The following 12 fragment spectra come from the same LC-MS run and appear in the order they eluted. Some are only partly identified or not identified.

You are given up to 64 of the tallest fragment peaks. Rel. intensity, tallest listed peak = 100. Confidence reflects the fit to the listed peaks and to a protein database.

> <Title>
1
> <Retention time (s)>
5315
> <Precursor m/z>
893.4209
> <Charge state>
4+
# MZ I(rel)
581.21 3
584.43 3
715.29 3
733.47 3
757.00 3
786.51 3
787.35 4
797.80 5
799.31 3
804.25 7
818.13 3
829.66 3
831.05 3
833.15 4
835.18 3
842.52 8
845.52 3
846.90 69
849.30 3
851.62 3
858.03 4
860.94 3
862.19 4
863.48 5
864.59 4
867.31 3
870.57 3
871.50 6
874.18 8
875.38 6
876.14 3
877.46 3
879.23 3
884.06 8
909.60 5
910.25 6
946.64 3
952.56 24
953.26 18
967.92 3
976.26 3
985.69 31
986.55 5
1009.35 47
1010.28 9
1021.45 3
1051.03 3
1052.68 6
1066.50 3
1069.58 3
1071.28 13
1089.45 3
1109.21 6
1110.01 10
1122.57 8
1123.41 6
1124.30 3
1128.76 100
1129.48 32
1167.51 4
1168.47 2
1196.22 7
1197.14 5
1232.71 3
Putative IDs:
  SVGDGEAVEFDVVEGEKGNEAANVTGPEGAHVQGSK at M+1 (prob. 65%)
  SVGDGEAVEFDVVEGEKGN(+0.98)EAANVTGPEGAHVQGSK (prob. 10%)
  SVGDGEAVEFDVVEGEKGNEAAN(+0.98)VTGPEGAHVQGSK (prob. 10%)
Peak labels under the best match: b8 = 715.29 | y28+++ = 952.56 | y29+++ = 985.69 | y10 or y30+++ = 1009.35 | y11 = 1066.50 | y32+++ = 1071.28 | y33+++ = 1110.01 | y34-H2O+++ = 1122.57 | y34+++ = 1128.76 | y12 = 1167.51 | y12 isotope = 1168.47

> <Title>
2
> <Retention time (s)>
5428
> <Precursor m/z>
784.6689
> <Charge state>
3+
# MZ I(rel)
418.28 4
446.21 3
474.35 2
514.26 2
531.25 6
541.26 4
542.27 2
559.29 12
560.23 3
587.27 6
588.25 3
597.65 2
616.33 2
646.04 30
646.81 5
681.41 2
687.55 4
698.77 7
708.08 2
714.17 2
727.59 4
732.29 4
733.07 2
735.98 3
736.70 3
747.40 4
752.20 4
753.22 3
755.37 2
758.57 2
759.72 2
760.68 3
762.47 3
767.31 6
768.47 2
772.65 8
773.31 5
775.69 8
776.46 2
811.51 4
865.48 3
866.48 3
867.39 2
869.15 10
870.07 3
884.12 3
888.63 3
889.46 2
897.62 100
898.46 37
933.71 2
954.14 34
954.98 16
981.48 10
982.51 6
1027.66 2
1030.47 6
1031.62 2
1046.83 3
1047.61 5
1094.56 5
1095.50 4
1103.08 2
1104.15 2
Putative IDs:
  GSDWLGDQDAIHYM(+15.99)C(+57.02)E(+14.02)EAPK (prob. 55%)
  GSDWLGDQD(+14.02)AIHYM(+15.99)C(+57.02)EEAPK (prob. 20%)
  GSDWLGDQDAIHYM(+15.99)C(+57.02)EE(+14.02)APK (prob. 10%)
The doubt is over which residue is modified.
Peak labels under the best match: b4 = 446.21 | b5 = 559.29 | b5 isotope = 560.23 | y5 = 587.27 | y5 isotope = 588.25 | b6 = 616.33 | y14++ = 869.15 | y15++ = 897.62 | y16++ = 954.14

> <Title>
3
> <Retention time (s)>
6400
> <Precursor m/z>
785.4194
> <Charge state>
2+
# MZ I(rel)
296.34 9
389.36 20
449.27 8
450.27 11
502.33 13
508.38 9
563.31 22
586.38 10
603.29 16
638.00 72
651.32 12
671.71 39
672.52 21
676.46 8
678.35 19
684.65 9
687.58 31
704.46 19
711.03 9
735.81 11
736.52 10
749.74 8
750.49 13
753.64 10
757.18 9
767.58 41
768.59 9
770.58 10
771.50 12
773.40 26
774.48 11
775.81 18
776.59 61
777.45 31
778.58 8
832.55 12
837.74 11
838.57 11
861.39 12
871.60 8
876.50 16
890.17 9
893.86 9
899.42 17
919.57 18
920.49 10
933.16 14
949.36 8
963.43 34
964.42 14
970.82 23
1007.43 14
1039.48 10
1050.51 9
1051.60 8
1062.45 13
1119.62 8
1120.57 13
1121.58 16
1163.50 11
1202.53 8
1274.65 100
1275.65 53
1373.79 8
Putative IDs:
  VPVPDVSVVDLTC(+71.04)R (prob. 70%)
Peak labels: b3 = 296.34 | y3 = 450.27 | b5 = 508.38 | y4 = 563.31 | y11++ = 638.00 | b7-H2O = 676.46 | y5 = 678.35 | y12++ = 687.58 | y13++ = 735.81 | precursor-H2O++ = 776.59 | y7 = 876.50 | y8 = 963.43 | y8 isotope = 964.42 | b10 = 1007.43 | y9 = 1062.45 | b11 = 1120.57 | y11 = 1274.65 | y11 isotope = 1275.65 | y12 = 1373.79

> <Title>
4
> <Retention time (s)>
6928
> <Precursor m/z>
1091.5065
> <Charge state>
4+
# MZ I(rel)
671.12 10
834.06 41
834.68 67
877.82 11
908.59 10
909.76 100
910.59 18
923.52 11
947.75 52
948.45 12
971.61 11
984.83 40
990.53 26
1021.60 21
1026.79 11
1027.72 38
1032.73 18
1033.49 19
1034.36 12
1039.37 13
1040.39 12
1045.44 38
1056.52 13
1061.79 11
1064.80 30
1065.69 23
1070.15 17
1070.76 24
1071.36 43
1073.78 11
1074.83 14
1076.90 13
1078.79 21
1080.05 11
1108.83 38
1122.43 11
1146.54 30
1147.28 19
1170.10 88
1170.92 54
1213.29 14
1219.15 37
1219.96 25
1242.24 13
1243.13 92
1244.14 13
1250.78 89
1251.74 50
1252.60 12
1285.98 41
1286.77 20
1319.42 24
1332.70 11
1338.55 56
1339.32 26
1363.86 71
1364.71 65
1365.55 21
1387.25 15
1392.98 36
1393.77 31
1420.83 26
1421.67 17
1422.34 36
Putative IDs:
  VSYGTEAFAINLQQNPEPC(+57.02)DGEVAFHFNPRPGEQQC(+57.02)VR at M+1 (prob. 55%)
  VSYGTEAFAINLQQNPEPC(+57.02)DGEVAFHFN(+0.98)PRPGEQQC(+57.02)VR (prob. 5%)
  VSYGTEAFAINLQQNPEPC(+57.02)DGEVAFHFNPRPGEQQ(+0.98)C(+57.02)VR (prob. 5%)
  VSYGTEAFAINLQQNPEPC(+57.02)DGEVAFHFNPRPGEQ(+0.98)QC(+57.02)VR (prob. 5%)
Peak labels under the best match: y11++ = 671.12 | y21+++ = 834.06 | y23+++ = 909.76 | y24+++ = 947.75 | b10 = 1039.37 | y27+++ = 1070.76 | y19++ = 1122.43 | b21++ or y29+++ = 1146.54 | y30+++ = 1170.10 | y31+++ = 1219.15 | y21++ = 1250.78 | y33+++ = 1285.98 | y35+++ = 1338.55 | y23++ = 1363.86 | y36+++ = 1392.98 | y24++ = 1420.83

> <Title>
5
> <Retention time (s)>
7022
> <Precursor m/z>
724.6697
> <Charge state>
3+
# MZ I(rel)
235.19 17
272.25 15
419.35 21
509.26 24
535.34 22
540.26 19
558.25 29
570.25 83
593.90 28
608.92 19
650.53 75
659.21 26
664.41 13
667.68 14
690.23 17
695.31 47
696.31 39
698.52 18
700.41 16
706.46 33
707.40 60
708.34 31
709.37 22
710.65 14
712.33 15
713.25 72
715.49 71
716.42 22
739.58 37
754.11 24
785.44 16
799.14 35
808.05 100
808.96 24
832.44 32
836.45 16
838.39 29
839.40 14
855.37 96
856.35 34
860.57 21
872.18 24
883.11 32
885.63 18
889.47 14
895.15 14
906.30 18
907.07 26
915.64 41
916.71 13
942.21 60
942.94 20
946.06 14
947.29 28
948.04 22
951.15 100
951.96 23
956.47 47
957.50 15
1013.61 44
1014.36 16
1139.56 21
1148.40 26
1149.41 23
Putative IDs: no confident match

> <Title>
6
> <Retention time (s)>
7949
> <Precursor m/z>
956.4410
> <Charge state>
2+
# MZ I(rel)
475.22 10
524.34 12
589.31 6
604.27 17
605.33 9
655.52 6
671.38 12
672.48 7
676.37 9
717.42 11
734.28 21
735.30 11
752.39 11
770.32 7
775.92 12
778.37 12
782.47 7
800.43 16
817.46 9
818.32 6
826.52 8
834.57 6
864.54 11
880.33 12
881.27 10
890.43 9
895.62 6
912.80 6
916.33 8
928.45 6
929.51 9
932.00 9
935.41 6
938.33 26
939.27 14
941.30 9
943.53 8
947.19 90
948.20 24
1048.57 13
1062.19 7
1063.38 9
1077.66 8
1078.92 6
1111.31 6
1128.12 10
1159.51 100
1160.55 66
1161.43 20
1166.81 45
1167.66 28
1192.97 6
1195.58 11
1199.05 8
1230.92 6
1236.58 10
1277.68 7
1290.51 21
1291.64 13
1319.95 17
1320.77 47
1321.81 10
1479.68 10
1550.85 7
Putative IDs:
  EVAAFAQFGSDLDQATQN (prob. 55%)
Peak labels: b6 = 589.31 | y6 = 676.37 | b7 = 717.42 | b8 = 864.54 | precursor-H2O++ = 947.19 | y10 = 1048.57 | y11 = 1195.58 | b12 = 1236.58 | b14 = 1479.68 | b15 = 1550.85

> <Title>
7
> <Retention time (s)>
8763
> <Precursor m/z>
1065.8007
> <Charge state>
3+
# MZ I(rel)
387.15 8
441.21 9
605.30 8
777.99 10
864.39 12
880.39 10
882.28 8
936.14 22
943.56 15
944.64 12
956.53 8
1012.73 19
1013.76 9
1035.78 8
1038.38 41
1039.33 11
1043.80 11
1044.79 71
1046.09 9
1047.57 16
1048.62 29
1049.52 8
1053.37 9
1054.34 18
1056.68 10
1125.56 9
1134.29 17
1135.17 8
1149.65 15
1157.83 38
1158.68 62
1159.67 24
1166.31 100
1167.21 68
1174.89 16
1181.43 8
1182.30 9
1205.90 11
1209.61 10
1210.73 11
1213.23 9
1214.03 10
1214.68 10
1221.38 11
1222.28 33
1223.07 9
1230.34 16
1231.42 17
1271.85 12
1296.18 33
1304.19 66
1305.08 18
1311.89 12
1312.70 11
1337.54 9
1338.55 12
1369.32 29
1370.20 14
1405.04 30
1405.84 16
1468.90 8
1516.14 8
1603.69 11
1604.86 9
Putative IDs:
  C(+57.02)PEAM(+15.99)FQPSFLGMESSGIHETSYNSIMK at M+1 (prob. 35%)
  C(+57.02)PEAM(+15.99)FQPSFLGMESSGIHETSYN(+0.98)SIMK (prob. 30%)
  C(+57.02)PEAM(+15.99)FQ(+0.98)PSFLGMESSGIHETSYNSIMK (prob. 5%)
Peak labels under the best match: b3 = 387.15 | y23+++ = 864.39 | b7 = 880.39 | y17++ = 936.14 | y8 = 943.56 | y21++ = 1157.83 | y10 = 1209.61 | y22-H2O++ = 1213.23 | y22++ = 1222.28 | y24++ = 1369.32 | y25++ = 1405.04

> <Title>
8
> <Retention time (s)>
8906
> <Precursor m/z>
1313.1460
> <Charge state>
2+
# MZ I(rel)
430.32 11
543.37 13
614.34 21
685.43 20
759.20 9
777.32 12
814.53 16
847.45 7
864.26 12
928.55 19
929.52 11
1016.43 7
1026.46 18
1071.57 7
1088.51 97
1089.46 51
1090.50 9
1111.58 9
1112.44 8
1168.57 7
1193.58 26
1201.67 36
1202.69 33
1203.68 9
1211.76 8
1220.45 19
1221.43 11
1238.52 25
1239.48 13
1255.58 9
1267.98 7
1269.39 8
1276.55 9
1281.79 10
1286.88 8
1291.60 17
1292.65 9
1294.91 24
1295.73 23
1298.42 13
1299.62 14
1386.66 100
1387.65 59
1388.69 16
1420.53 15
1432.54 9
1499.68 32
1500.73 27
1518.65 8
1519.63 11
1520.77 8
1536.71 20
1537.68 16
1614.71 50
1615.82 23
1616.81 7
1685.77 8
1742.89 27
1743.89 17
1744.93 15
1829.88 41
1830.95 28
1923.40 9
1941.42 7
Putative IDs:
  MASLTSGFSGADIANIC(+57.02)NEAALIAAR at M+1 (prob. 99%)
Cleavages seen: 17 of 25
Peak labels: y4 = 430.32 | y5 = 543.37 | y6 = 614.34 | y7 = 685.43 | b8-H2O = 777.32 | y8 = 814.53 | b9-H2O = 864.26 | y9 = 928.55 | y9 isotope = 929.52 | y10-NH3 = 1071.57 | y10 = 1088.51 | y10 isotope = 1089.46 | y22++ = 1111.58 | y23++ = 1168.57 | y11 = 1201.67 | y11 isotope = 1202.69 | y24++ = 1211.76 | b13-H2O = 1220.45 | b13-H2O isotope = 1221.43 | b13 = 1238.52 | b13 isotope = 1239.48 | b14-H2O = 1291.60 | b14-H2O isotope = 1292.65 | y13 = 1386.66 | y13 isotope = 1387.65 | y14 = 1499.68 | y14 isotope = 1500.73 | b16-H2O = 1518.65 | b16-NH3 = 1519.63 | b16-NH3 isotope = 1520.77 | b16 = 1536.71 | b16 isotope = 1537.68 | y15 = 1614.71 | y15 isotope = 1615.82 | y16 = 1685.77 | y17 = 1742.89 | y17 isotope = 1743.89 | y18 = 1829.88 | y18 isotope = 1830.95

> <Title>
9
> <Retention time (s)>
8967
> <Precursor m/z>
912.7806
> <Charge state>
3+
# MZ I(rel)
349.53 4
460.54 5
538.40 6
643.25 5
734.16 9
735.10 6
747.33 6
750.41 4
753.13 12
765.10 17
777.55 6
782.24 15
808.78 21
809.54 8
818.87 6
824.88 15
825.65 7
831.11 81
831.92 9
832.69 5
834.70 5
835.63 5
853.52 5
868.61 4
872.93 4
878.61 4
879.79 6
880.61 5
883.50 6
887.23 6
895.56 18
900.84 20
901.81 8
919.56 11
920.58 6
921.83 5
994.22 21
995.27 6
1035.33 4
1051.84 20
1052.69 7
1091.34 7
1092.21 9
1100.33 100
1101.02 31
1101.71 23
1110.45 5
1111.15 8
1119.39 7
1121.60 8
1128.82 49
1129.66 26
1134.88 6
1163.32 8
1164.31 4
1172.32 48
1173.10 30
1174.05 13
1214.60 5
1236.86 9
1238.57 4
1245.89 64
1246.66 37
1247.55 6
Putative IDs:
  VFFSGPN(+0.98)GNTVSPFHDIPLFANTEK (prob. 65%)
  VFFSGPNGN(+0.98)TVSPFHDIPLFANTEK (prob. 10%)
  VFFSGPNGNTVSPFHDIPLFAN(+0.98)TEK (prob. 5%)
The doubt is over which residue is modified.
Peak labels under the best match: b5 = 538.40 | b7 = 750.41 | y21+++ = 753.13 | y13++ = 765.10 | y14++ = 808.78 | y23+++ = 831.11 | b17-H2O++ or b17-NH3++ = 900.84 | y8 = 919.56 | y8 isotope = 920.58 | y18++ = 994.22 | y19++ = 1051.84 | y20++ = 1100.33 | b11 = 1121.60 | y21++ = 1128.82 | y22++ = 1172.32 | y23-H2O++ = 1236.86 | y23++ = 1245.89

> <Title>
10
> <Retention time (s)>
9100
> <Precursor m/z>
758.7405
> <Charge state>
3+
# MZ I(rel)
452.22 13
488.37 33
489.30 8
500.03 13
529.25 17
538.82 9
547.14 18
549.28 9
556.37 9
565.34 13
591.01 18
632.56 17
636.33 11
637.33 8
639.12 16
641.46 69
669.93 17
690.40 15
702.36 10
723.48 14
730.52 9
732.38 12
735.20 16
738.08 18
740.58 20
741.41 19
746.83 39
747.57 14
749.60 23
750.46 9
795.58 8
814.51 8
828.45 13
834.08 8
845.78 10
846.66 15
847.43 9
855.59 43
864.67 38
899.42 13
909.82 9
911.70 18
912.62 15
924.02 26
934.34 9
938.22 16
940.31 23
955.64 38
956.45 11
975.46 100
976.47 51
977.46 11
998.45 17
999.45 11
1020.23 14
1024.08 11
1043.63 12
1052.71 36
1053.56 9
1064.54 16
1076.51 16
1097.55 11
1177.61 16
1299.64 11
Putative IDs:
  GIGN(+0.98)GFPLAAVVTTPEIALSM(+15.99)AK (prob. 95%)
Cleavages seen: 15 of 22
Peak labels: y4 = 452.22 | y9++ = 488.37 | y10++ = 538.82 | b6 = 547.14 | b12++ = 549.28 | y5 = 565.34 | y6 = 636.33 | y12++ = 639.12 | b14-H2O++ = 641.46 | y7-NH3 = 732.38 | b9 = 828.45 | b18++ = 855.59 | y17++ = 864.67 | b10 = 899.42 | y18++ = 938.22 | b20++ = 955.64 | y9 = 975.46 | y9 isotope = 976.47 | b11 = 998.45 | b11 isotope = 999.45 | y20++ = 1024.08 | y21++ = 1052.71 | b22++ = 1064.54 | y10 = 1076.51 | b12 = 1097.55 | y11 = 1177.61 | b14 = 1299.64

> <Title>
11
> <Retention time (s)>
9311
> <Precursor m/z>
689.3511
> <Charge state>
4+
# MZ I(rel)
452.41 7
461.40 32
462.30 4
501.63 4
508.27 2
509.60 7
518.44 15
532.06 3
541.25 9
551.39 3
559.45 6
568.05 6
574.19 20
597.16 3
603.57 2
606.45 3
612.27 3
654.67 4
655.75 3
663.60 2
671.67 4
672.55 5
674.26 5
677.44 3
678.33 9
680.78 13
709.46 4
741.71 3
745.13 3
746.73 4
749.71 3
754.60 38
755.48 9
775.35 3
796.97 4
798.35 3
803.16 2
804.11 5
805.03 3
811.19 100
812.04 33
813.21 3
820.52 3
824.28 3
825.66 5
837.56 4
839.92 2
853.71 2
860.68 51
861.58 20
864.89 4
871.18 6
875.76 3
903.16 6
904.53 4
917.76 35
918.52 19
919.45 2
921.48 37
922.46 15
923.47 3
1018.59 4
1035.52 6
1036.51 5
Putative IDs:
  C(+71.04)KDDVFTHLYTLIVNPDNSYVVK (prob. 55%)
Peak labels: y8++ = 461.40 | y4 = 508.27 | y9++ = 518.44 | b13+++ = 541.25 | b14+++ = 574.19 | y12++ = 680.78 | y6 = 709.46 | b12++ = 754.60 | b13++ = 811.19 | b14++ = 860.68 | b15++ = 917.76 | y8 = 921.48 | y8 isotope = 922.46 | y9 = 1035.52 | y9 isotope = 1036.51

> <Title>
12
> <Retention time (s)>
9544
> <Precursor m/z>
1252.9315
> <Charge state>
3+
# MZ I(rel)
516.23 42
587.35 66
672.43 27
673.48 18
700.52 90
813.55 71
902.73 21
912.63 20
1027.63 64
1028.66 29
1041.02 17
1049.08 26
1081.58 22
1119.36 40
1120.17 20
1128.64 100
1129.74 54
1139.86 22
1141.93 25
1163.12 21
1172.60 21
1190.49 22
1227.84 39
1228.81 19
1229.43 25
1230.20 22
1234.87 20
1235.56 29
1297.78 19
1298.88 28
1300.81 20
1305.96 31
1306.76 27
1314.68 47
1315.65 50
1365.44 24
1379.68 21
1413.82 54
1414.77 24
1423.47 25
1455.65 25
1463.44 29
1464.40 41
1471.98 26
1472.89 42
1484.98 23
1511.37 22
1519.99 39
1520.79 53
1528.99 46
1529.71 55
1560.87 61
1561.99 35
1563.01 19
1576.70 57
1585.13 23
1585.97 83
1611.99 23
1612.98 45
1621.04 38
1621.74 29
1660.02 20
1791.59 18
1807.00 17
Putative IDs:
  EIYC(+57.02)HQTC(+57.02)ATDTNNIQFVFDAVTDVIIANNLR at M+1 (prob. 80%)
Peak labels: y4 = 516.23 | y5 = 587.35 | y6 = 700.52 | y7 = 813.55 | y8 = 912.63 | y9 = 1027.63 | y9 isotope = 1028.66 | b17++ = 1049.08 | y19++ = 1081.58 | y10 = 1128.64 | y10 isotope = 1129.74 | b19-H2O++ = 1163.12 | y11 = 1227.84 | y11 isotope = 1228.81 | b20++ = 1229.43 | y12 = 1298.88 | b22++ = 1314.68 | b23++ = 1365.44 | b11 = 1379.68 | y13 = 1413.82 | y13 isotope = 1414.77 | y26++ = 1463.44 | b26++ = 1528.99 | y14 = 1560.87 | y14 isotope = 1561.99 | b27++ = 1585.13 | b28-H2O++ = 1611.99 | b28++ = 1621.04 | y15 = 1660.02 | b31++ = 1791.59 | y16 = 1807.00

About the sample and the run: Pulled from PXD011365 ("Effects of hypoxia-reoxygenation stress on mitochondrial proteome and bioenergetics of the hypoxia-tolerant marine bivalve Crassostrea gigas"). Species sampled: Magallana gigas. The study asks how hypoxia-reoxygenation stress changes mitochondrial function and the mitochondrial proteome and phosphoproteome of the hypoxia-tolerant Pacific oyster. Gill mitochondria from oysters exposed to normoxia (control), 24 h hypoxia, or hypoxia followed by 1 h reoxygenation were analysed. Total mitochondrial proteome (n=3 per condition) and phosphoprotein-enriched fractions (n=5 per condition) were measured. The sample: material: gill mitochondria; extract: phosphoprotein-enriched mitochondrial proteins. Digestion protease: trypsin. The peptide ions were fragmented by CID. MS2 resolution: low (0.5 m/z tolerance).